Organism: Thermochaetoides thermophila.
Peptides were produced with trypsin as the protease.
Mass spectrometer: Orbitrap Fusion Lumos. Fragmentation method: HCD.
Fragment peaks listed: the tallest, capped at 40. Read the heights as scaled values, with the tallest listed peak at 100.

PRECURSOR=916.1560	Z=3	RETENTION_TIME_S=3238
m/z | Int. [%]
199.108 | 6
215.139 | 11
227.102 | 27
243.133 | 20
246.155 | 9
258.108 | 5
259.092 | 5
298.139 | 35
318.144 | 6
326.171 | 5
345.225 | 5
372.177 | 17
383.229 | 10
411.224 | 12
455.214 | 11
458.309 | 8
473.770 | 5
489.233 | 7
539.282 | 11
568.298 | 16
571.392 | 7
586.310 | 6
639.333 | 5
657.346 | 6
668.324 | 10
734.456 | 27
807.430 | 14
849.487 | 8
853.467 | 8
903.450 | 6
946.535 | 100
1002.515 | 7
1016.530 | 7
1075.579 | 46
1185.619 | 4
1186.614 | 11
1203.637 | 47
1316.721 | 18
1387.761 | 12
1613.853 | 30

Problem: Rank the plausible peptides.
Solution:
1) IEEITIATYVPEAIQEPDYLLVAR: probable, 95%

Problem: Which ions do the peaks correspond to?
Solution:
int(PE-CO): 199.108
a2: 215.139
int(PE): 227.102
b2: 243.133
y2: 246.155
int(QE): 258.108
int(EE): 259.092
int(PEA): 298.139
int(VPE): 326.171
y3: 345.225
b3: 372.177
int(PEAI): 411.224
y4: 458.309
y8^2: 473.770
int(YVPE): 489.233
int(PEAIQ): 539.282
b5-H2O: 568.298
y5: 571.392
b5: 586.310
int(PEAIQE): 668.324
y6: 734.456
y14^2: 807.430
y7: 849.487
b8-H2O: 853.467
y8: 946.535
b9-H2O: 1016.530
y9: 1075.579
y10-H2O: 1185.619
y10-NH3: 1186.614
y10: 1203.637
y11: 1316.721
y12: 1387.761
y14: 1613.853

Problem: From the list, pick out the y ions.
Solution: y2, y3, y4, y5, y6, y7, y8, y9, y10, y11, y12 and y14.

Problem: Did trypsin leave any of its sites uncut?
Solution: No.

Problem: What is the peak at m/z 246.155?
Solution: At m/z 246.155 the ion is y2, which denotes the last 2 residues (AR), charge 1+.

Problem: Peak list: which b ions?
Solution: b2, b3 and b5.